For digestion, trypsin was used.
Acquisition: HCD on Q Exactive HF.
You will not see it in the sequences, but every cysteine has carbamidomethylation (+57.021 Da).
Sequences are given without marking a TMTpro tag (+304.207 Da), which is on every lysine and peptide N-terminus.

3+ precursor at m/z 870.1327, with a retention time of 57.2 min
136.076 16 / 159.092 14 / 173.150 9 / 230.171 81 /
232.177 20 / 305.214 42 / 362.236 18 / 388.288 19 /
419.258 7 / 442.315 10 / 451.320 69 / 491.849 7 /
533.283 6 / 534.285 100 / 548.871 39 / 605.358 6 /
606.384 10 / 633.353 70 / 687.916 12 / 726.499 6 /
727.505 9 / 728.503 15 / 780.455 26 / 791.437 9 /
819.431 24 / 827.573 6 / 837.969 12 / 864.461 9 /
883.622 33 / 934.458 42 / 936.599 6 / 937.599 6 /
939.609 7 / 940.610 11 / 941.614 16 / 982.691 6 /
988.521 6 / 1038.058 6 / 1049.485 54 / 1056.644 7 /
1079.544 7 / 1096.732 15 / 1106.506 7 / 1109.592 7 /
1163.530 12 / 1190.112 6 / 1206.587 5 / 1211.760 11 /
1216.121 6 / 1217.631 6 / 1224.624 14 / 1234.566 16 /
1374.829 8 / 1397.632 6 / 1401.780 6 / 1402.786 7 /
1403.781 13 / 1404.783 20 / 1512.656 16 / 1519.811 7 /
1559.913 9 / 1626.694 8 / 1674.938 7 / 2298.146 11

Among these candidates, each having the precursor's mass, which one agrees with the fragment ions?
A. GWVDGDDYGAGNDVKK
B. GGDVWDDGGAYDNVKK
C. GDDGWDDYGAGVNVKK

B, i.e. GGDVWDDGGAYDNVKK.

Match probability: 99%
Matched peaks:
136.08 → immonium Y
159.09 → immonium W
305.21 → whole tag
362.24 → b(1)
419.26 → b(2)
442.32 → y(2)(2+)
451.32 → y(1)
491.85 → y(3)(2+)
534.29 → b(3)
548.87 → y(4)(2+)
605.36 → a(4)
606.38 → y(5)(2+)
633.35 → b(4)
687.92 → y(6)(2+)
780.46 → y(9)(2+)
791.44 → a(5)
819.43 → b(5)
837.97 → y(10)(2+)
864.46 → p-NH3(3+)
883.62 → y(2)
934.46 → b(6)
982.69 → y(3)
988.52 → y(12)(2+)
1038.06 → y(13)(2+)
1049.49 → b(7)
1079.54 → b(15)(2+)
1096.73 → y(4)
1106.51 → b(8)
1163.53 → b(9)
1211.76 → y(5)
1234.57 → b(10)
1374.83 → y(6)
1397.63 → b(11)
1512.66 → b(12)
1559.91 → y(9)
1626.69 → b(13)
1674.94 → y(10)